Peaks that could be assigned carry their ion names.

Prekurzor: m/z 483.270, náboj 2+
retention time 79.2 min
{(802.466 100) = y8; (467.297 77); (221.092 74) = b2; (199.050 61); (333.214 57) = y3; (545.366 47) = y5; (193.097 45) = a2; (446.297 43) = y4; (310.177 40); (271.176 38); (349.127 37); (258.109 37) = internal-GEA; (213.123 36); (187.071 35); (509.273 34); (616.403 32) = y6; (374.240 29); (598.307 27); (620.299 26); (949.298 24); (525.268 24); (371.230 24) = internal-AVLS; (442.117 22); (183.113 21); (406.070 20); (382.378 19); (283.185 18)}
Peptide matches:
  YGEAVLSVK (prob. 0.99)
PTMs: none; Share of listed intensity explained: 44%; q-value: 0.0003; Protein: Sodium:alanine symporter family protein (CT0822, Q8KE68); Protein positions: 109-117

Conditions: Source species: Chlorobaculum tepidum TLS. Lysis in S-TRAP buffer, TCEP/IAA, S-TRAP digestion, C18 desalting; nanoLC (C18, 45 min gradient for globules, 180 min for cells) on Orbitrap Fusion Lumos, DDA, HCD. Recorded for this sample: material: whole cell lysate; time: 20 hours post incubation. Digestion enzyme: trypsin. Fragmentation | HCD.